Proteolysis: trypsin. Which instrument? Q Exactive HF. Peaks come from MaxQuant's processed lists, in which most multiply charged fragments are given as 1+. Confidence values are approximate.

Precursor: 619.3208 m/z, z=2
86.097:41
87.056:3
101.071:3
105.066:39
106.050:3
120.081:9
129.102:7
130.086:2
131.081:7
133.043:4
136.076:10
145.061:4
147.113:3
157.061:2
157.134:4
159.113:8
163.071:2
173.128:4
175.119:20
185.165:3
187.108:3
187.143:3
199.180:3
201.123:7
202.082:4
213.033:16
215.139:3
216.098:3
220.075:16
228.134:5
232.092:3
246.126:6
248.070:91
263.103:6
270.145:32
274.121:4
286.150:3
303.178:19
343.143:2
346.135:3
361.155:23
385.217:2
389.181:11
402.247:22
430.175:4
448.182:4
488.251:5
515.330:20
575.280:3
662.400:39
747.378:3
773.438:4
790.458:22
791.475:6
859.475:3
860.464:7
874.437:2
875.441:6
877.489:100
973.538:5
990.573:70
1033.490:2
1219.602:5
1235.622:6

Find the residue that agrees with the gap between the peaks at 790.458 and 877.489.
The distance between the peaks is 87.031, which fits the residue mass of serine (S), 87.032.

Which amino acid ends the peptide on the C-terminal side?
Residue: arginine (R).

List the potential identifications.
SC[+57.0215]LSQFLVQR (prob. 99%)

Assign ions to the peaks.
y7: 877.489
b2: 248.070
y8: 990.573
L/I immonium: 86.097
y5: 662.400
b3: 361.155
y6: 790.458
y3: 402.247
y1: 175.119
y4: 515.330
y2: 303.178
a2: 220.075
F immonium: 120.081
int LS: 201.123
y7-NH3: 860.464
int C[+57.0215]L-CO: 246.126
int VQ: 228.134
b4: 448.182
int LS-CO: 173.128
y6-NH3: 773.438
b4-H2O: 430.175
C(cam) immonium: 133.043
int C[+57.0215]L: 274.121
Q immonium: 101.071
int SQ: 216.098
y7-H2O: 859.475
y2-NH3: 286.150
y3-NH3: 385.217
b3-H2O: 343.143

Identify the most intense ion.
Identity of m/z 877.489: y7 - the last 7 residues (SQFLVQR), charge 1+.

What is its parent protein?
Phosphatidylinositol 3-kinase VPS34 (VPS34, P42339), residues 402 to 411; it is shared, with other genes numbering 4.